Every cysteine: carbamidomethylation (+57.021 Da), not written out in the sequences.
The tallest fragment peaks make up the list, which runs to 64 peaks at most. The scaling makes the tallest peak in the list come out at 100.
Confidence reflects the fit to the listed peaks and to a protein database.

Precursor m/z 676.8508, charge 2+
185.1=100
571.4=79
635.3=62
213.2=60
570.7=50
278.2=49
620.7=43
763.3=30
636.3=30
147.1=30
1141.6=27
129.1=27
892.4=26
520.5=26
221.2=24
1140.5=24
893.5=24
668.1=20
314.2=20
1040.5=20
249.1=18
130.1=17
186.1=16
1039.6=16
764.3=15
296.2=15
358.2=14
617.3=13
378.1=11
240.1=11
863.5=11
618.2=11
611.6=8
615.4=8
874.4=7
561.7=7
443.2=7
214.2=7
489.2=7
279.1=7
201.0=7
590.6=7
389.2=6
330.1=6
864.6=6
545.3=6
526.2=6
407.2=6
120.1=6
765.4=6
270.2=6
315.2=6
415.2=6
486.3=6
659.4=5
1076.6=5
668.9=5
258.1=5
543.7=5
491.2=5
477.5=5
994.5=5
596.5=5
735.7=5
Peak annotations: 147.1 y1; 278.2 y2; 407.2 y3; 635.3 y5; 763.3 y6; 892.4 y7; 1039.6 y8; 520.5 y8^2+; 1140.5 y9; 570.7 y9^2+; 620.7 y10^2+; 213.2 b2; 314.2 b3; 129.1 y1-H2O; 389.2 y3-H2O; 617.3 y5-H2O; 874.4 y7-H2O; 296.2 b3-H2O; 443.2 b4-H2O; 185.1 a2; 668.1 p-H2O^2+; 120.1 F immonium; 636.3 y5 isotope; 764.3 y6 isotope
Top hit: IVTFEKPMEMK
Assignment confidence: near certain
Mods: none
Molecular formula: C61H101N13O17S2
Calculated mass: 1351.6880 Da
Error: -0.7 ppm
Explained intensity: 61%
Backbone bonds with an ion: 9 of 10
Measured neutral mass: 1351.687 Da
Order taken from the database: P7-M8

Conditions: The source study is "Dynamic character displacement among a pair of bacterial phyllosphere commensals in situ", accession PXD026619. The study covers Rhizobium sp. Leaf68 and Sphingomonas sp. Leaf257. Digestion enzyme: trypsin. Fragmentation was carried out by HCD, with Orbitrap Fusion as the instrument. Fragment m/z values are accurate only to about 0.5.